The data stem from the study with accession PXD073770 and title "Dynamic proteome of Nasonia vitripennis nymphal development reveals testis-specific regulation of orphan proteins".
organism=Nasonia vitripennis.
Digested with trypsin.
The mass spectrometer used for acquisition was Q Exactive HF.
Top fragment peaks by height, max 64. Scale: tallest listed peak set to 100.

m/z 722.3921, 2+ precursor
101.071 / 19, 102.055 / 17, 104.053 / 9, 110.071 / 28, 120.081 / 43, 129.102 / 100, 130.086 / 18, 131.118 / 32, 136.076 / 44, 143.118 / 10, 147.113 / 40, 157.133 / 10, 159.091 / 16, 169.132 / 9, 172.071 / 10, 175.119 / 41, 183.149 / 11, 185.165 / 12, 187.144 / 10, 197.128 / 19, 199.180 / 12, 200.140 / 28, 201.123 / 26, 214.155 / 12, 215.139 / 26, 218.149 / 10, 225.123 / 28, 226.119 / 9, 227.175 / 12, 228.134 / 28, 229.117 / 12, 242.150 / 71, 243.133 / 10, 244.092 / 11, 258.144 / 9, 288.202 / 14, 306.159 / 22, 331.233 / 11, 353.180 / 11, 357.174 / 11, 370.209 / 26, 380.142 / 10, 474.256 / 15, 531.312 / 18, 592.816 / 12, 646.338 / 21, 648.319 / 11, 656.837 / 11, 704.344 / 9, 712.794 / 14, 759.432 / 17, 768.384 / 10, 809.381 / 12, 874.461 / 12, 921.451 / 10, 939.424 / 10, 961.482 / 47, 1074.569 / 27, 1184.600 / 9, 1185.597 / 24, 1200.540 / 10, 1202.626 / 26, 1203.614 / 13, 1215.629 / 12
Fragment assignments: 129.102 (y1-H2O+) | 242.150 (b2+) | 961.482 (y9+) | 147.113 (y1+) | 225.123 (b2-NH3+) | 200.140 (y2-H2O+) | 1074.569 (y10+) | 370.209 (b3+) | 201.123 (y2-NH3+) | 1202.626 (y11+) | 1185.597 (y11-NH3+) | 646.338 (y6+) | 101.071 (Q immonium) | 130.086 (y1-NH3+) | 531.312 (y5+) | 102.055 (E immonium) | 759.432 (y7+) | 214.155 (a2+) | 592.816 (y11-H2O++) | 353.180 (b3-NH3+) | 656.837 (y12-H2O++) | 331.233 (y3+) | 218.149 (y2+)
Candidate: LQQLSDIDAELAK
Confidence: highly likely
PTMs: none
Chemical formula: C62H106N16O23
Bond coverage: 9 of 12
Precursor neutral mass: 1442.770 Da
Order not fixed by the main ion series: L1-Q2, S5-D6, A9-E10